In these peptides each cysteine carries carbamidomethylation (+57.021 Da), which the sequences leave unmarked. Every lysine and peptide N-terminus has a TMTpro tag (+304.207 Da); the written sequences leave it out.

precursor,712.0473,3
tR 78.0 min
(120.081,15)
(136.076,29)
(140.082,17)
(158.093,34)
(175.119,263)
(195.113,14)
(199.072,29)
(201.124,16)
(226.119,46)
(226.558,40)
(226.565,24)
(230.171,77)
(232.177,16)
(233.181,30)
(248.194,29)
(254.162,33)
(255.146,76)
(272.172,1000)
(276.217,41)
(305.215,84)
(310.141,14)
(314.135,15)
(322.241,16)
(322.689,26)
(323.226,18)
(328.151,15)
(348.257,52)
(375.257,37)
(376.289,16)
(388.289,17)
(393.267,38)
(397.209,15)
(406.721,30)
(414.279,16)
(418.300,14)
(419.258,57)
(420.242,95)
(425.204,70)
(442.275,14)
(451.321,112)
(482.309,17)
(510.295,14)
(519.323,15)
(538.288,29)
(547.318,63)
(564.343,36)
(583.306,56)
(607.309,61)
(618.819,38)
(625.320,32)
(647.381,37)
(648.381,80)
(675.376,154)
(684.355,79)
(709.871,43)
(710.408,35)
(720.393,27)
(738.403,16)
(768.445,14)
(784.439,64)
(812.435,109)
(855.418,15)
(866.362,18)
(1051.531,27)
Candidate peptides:
1. NQQHPPTELSIPTDPR (0.90)
Modifications: only the fixed ones | Explained intensity: 63% | Backbone bonds with an ion: 7 of 15 | Source protein: Zinc finger CCCH type containing 6 (Predicted) (Zc3h6, A6HQ43) | Precursor neutral mass: 2133.120 Da
Peak annotations: 272.172 y_2, 175.119 y_1, 675.376 b_3, 812.435 b_4, 305.215 intact tag, 255.146 y_2-NH3, 425.204 PPTE internal, 784.439 a_4, 547.318 b_2, 419.258 b_1, 709.871 b_10-H2O²⁺, 618.819 b_8²⁺, 647.381 a_3, 158.093 y_1-NH3, 254.162 y_2-H2O, 625.320 PPTELS internal, 406.721 b_4²⁺, 538.288 PPTEL internal, 201.124 LS internal, 519.323 a_2, 314.135 PTD internal, 328.151 PTE internal, 195.113 PP internal, 310.141 PTE-H2O internal

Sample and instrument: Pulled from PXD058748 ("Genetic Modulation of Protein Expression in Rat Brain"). Taxon: Rattus norvegicus. The sample: material: whole brain. The sample was digested using trypsin. MS instrument: Orbitrap Fusion | fragmentation: HCD.